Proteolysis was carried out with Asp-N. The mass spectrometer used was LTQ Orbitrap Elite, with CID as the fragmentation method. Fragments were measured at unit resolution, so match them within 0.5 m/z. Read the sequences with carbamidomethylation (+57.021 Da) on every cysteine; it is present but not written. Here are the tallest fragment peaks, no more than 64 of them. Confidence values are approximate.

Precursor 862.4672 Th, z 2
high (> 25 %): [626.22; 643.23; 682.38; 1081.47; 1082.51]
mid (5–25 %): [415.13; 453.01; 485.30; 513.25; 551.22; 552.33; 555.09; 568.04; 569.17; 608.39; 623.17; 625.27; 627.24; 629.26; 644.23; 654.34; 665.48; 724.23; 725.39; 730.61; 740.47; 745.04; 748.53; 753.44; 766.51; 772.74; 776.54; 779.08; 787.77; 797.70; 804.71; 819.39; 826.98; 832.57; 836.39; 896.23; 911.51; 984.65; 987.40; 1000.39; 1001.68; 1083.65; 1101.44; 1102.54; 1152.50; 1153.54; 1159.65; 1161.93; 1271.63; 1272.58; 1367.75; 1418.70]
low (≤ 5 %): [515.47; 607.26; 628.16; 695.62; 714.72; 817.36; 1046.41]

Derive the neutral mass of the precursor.
Taking the proton mass 1.00728 off the m/z and then multiplying by 2 gives 1722.920 Da.

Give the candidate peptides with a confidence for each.
DLKQSAPLFTGIFSSL
Estimated confidence: 99%

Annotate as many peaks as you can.
y10 at 1081.47 | y10 M+1 at 1082.51 | b6-NH3 at 626.22 | b6 at 643.23 | b9 at 1000.39 | y7 at 724.23 | b6-H2O at 625.27 | b6 M+1 at 644.23 | b12 at 1271.63 | b6-NH3 M+1 at 627.24 | y14++ at 748.53 | y11 at 1152.50 | b10 at 1101.44 | y4 at 453.01 | b7 at 740.47 | b14++ at 753.44 | b13 at 1418.70 | b12 M+1 at 1272.58 | y6 at 623.17 | y7 M+1 at 725.39 | b4 at 485.30 | b8-NH3 at 836.39 | b5-NH3 at 555.09 | y13 at 1367.75 | b10 M+1 at 1102.54

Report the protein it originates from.
Putative cell agglutination protein pfl8 (pfl8, Q92344), residues 210 to 225.